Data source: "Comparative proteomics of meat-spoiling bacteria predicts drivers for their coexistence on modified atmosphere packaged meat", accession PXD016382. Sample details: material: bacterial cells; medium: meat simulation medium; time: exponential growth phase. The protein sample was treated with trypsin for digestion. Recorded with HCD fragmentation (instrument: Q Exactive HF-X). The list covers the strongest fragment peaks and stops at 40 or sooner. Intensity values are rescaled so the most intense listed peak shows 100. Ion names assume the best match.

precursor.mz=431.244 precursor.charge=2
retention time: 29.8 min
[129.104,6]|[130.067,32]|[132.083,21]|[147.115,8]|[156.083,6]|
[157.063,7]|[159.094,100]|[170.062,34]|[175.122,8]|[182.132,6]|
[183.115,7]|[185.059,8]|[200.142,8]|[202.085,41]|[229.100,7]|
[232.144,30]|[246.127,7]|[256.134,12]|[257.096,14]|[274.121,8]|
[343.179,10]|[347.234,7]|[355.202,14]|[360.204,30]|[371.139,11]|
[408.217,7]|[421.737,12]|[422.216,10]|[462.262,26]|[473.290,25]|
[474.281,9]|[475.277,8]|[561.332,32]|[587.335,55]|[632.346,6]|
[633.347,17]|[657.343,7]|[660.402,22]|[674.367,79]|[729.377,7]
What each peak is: y1 +K at 147.115; y3 +TV at 347.234; y4 +D at 462.262; y5 +V at 561.332; y6 +V at 660.402; b2 +SN at 202.085; y1-H2O at 129.104; b2-NH3 at 185.059
Proposed sequence: SNVVDTVK
Confidence in the match: 0.99
PTMs: none | Share of listed intensity explained: 20% | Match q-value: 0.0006 | Residues the ladder does not order: S1-N2, T6-V7
Another precursor seems to contribute: WSNIQGR (2+), giving y1 at 175.122; y2 at 232.144; b2 at 274.121; y3 at 360.204; y4 at 473.290; y5 at 587.335; y6 at 674.367